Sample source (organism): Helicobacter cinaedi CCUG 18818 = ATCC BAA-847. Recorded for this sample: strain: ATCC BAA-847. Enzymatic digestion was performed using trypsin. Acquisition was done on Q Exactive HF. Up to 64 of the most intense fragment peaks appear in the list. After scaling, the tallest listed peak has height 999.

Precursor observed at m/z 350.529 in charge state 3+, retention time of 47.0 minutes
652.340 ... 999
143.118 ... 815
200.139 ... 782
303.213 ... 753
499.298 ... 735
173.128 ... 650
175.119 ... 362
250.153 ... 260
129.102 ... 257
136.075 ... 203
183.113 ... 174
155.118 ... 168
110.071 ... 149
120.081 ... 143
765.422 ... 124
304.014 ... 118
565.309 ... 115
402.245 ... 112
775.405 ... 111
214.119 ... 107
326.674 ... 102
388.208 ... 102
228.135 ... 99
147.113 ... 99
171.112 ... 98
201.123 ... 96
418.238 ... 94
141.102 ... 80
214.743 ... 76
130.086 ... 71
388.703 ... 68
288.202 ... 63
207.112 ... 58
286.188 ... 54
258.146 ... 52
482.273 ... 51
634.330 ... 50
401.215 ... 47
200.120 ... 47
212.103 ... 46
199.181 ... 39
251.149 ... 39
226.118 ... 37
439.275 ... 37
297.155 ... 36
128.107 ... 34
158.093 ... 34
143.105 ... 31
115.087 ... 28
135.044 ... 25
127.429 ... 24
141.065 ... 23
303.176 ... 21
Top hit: AVNISFDKR
Chance of being right: 99%
Runners-up: none
Modified residues: none
Theoretical neutral mass: 1048.5665 Da
Bonds covered: 7 of 8
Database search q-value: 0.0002
Protein's organism: Helicobacter cinaedi
Ions assigned: y1 175.12, y2 303.21, y3 418.24, y4 565.31, y5 652.34, y5²⁺ 326.67, y6 765.42, b2 171.11, y1-NH3 158.09, y2-NH3 286.19, y3-NH3 401.22, y5-H2O 634.33, a2 143.12, int(IS-CO) 173.13, int(IS-H2O) 183.11, int(NI-CO) 200.14, int(IS) 201.12, int(VN) 214.12, int(NI) 228.14, imm. F 120.08